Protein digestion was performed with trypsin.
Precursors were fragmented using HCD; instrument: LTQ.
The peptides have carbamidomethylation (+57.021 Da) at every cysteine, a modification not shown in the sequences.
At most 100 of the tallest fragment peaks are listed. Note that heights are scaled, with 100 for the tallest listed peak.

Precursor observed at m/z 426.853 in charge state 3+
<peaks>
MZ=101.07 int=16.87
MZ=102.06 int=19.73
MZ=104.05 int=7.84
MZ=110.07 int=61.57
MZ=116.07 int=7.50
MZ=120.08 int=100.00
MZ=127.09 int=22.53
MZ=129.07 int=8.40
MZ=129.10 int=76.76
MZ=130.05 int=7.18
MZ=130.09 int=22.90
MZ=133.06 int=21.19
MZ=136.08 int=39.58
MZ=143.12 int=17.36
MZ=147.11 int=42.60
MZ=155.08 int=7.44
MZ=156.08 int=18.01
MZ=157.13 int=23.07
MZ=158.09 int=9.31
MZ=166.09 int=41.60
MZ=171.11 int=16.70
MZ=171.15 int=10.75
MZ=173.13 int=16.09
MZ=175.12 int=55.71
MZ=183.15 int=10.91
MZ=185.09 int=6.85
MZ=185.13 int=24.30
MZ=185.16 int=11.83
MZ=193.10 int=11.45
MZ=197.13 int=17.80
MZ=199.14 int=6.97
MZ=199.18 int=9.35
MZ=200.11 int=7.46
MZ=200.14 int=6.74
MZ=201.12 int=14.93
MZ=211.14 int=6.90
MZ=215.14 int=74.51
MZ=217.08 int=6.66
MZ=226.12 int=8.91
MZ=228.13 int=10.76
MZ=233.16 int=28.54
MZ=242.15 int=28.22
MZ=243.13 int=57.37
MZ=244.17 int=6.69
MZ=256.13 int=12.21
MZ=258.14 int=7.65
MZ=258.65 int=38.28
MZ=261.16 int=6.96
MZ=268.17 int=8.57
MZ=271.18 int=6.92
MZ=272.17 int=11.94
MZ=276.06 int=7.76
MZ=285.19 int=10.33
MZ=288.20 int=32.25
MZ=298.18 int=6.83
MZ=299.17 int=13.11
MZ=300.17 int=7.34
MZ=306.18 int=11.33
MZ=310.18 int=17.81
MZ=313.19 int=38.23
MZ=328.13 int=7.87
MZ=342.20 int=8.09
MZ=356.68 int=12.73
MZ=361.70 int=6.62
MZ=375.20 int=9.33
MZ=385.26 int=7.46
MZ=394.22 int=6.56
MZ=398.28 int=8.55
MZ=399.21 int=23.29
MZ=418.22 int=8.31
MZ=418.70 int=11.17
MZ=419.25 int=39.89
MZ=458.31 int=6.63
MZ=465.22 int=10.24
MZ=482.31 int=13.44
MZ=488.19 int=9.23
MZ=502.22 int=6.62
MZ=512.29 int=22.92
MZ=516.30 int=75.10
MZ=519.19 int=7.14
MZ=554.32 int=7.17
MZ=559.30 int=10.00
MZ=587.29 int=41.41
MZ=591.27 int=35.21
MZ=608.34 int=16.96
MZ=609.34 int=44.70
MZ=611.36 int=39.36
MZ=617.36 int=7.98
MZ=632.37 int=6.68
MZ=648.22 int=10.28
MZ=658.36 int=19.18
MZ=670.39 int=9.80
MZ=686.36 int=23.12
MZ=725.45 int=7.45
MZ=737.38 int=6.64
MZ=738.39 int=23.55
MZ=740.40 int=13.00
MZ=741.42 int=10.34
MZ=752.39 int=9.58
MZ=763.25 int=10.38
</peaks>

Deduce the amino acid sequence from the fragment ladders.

The neutral mass is 1277.537 Da for the 3+ precursor at m/z 426.853.

y-ion series, C-terminus onward, starting at 19.018 (water plus a proton):
y1 175.12: +156.10 = R
y2 288.20: +113.08 = L/I
y3 419.25: +131.05 = M
y4 516.30: +97.05 = P
Delta mass, final y ion to intact peptide (MH+): 762.24 = a stretch that the mass alone does not identify

Beginning at a proton (1.007), read the b ions from the N-terminus:
b2 276.06: +275.05 = tentatively C(+57.02) + D, order unknown
b4 519.19: +243.13 = tentatively D + K, or R + S, order unknown
b5 648.22: +129.03 = E
b6 763.25: +115.03 = D

Sequence with mass gaps: <275.05><243.13>EDPMLR. Mass does not tell L from I, so L stands for either.

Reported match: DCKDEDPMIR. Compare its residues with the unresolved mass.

275.05 Da is DC[+57.0215], whose residues add up to 275.058.
243.13 Da is KD, whose residues add up to 243.122.
Its calculated mass is 1277.538 Da, and the precursor gives 1277.537.

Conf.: 0.99
Peaks accounted for: 102.06 (immonium E), 104.05 (immonium M), 158.09 (y(1)-NH3), 175.12 (y(1)), 258.65 (y(4)++), 271.18 (y(2)-NH3), 276.06 (b(2)), 288.20 (y(2)), 419.25 (y(3)), 516.30 (y(4)), 519.19 (b(4)), 648.22 (b(5)), 763.25 (b(6))